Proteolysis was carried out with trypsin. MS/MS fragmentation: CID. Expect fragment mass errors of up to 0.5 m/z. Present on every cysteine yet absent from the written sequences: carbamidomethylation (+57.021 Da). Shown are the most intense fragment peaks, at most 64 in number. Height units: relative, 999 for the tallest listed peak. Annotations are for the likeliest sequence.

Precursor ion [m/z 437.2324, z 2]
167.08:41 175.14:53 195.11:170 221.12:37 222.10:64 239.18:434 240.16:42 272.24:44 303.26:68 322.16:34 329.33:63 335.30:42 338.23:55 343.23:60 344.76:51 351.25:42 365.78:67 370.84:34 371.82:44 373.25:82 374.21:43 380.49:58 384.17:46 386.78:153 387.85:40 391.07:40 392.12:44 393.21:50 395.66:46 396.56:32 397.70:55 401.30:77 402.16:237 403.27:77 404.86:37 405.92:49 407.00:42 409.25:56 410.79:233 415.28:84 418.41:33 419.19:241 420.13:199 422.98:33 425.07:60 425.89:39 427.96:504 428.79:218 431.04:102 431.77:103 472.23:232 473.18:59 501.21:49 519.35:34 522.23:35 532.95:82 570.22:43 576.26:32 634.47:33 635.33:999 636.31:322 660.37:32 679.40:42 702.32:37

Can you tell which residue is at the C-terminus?
Residue: arginine (R).

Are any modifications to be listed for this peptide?
No, none.

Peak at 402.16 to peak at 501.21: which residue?
The spacing comes out at 99.05. That corresponds to valine (V), residue mass 99.07.

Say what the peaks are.
175.14: y1
221.12: b2-18
239.18: b2
272.24: y2
373.25: y3
384.17: b3-18
386.78: y6^2
402.16: b3
403.27: b3 M+1
427.96: precursor-18^2
472.23: y4
473.18: y4 M+1
501.21: b4
635.33: y5
636.31: y5 M+1

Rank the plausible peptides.
THYVTPR [high]

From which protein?
UvrABC system protein B (uvrB, P0A8F9), residues 247 to 253.

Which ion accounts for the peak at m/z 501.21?
Ion b4 is the peak at m/z 501.21: the first 4 residues (THYV), charge 1+.

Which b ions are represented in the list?
b2, b3 and b4.